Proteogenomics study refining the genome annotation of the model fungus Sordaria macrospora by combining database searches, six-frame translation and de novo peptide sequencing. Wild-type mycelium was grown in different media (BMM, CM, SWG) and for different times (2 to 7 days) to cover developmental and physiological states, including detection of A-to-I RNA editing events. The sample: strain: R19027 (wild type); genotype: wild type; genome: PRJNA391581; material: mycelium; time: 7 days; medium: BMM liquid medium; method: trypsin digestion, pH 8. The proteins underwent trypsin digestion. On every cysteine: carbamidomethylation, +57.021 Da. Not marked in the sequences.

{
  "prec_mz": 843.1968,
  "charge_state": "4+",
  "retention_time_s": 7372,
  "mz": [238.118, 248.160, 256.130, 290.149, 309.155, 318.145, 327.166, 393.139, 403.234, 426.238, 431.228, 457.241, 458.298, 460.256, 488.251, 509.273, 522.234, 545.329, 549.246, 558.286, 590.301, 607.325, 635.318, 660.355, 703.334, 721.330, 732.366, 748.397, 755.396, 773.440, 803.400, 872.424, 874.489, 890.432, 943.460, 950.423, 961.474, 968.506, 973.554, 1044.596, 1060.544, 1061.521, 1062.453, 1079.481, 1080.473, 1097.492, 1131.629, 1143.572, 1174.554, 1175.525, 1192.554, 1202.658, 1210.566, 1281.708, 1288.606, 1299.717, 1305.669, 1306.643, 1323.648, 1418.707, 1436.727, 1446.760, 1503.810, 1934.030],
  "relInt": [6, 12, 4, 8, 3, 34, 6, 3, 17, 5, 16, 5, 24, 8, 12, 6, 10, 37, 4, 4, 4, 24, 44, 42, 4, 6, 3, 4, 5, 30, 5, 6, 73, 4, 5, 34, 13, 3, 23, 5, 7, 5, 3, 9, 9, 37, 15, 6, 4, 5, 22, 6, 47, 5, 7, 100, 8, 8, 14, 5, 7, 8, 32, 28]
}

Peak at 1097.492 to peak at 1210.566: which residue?
With a residue mass of 113.084, leucine or isoleucine (L/I) matches the gap of 113.074.

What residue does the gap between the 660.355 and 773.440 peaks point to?
Here the gap is 113.085, a match for leucine or isoleucine (L/I) with its residue mass of 113.084.

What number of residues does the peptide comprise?
It has 32 residues.

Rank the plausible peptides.
TQGGLTYNDFLLLPGYIGFPASAVTLDSPITK [99%]

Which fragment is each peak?
internal PAS-H2O at 238.118, y2 at 248.160, internal PAS at 256.130, internal PGY at 318.145, internal PASA at 327.166, internal YND at 393.139, internal PASAV at 426.238, internal LPGY at 431.228, b5 at 457.241, y4 at 458.298, internal PGYIG at 488.251, y5 at 545.329, b6 at 558.286, internal PGYIGF at 635.318, y6 at 660.355, b7-H2O at 703.334, y7 at 773.440, y8 at 874.489, b9 at 950.423, y9 at 973.554, y10 at 1044.596, b10-H2O at 1079.481, b10-NH3 at 1080.473, b10 at 1097.492, y11 at 1131.629, b11-H2O at 1192.554, y12 at 1202.658, b11 at 1210.566, y13-H2O at 1281.708, y13 at 1299.717, b12-NH3 at 1306.643, b12 at 1323.648, b13 at 1436.727, y15 at 1503.810, y19 at 1934.030

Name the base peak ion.
That peak, m/z 1299.717, is y13: the last 13 residues (PASAVTLDSPITK), charge 1+.

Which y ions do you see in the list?
y2, y4, y5, y6, y7, y8, y9, y10, y11, y12, y13, y15 and y19.